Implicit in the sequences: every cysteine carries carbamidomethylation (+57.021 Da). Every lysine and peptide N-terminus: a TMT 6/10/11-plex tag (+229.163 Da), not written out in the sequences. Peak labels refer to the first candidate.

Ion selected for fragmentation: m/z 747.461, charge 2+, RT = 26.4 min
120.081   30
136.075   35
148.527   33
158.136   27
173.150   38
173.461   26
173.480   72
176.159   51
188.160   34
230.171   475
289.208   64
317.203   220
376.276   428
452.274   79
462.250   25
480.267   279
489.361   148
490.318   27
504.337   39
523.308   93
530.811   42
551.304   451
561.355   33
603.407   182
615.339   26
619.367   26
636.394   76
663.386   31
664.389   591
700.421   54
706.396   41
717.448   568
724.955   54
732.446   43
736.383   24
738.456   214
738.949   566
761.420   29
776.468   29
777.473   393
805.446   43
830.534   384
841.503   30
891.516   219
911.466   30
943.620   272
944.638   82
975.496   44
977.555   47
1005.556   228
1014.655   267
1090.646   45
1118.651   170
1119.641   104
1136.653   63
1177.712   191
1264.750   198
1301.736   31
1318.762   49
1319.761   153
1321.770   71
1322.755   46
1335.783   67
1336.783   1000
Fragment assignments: y1 (376.276); y2 (489.361); y3 (603.407); y4 (717.448); y5 (830.534); y6 (943.620); y7 (1014.655); y8 (1177.712); b1 (317.203); b2 (480.267); b3 (551.304); b4 (664.389); b5 (777.473); b6 (891.516); b7 (1005.556); b8 (1118.651); y4-NH3 (700.421); a1 (289.208); a2 (452.274); a3 (523.308); a4 (636.394); a8 (1090.646); p-H2O++ (738.456); p-NH3++ (738.949); Imm-Y (136.075); tag ion (230.171)
Top hit: SYALINNLK
Reliability: 99%
Mods: only the fixed ones | Theoretical neutral mass: 1492.9019 Da | Matched intensity: 70% | Cleavages seen: 8 of 8 | Protein match: Small ribosomal subunit protein uS3c (rps3, Q08365) | Protein positions: 334-342 | Organism: Chlamydomonas reinhardtii | Observed mass: 1492.907 Da | Residues whose order the peaks leave open: none

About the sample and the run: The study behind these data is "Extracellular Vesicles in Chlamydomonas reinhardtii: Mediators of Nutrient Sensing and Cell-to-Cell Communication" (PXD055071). Sampled organism(s): Chlamydomonas reinhardtii. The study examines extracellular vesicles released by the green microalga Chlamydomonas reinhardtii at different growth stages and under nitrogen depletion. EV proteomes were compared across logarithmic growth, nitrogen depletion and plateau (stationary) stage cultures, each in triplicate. Sample details: material: extracellular vesicles from culture medium. Proteins were digested with trypsin. How were the spectra acquired? On Orbitrap Fusion, using HCD.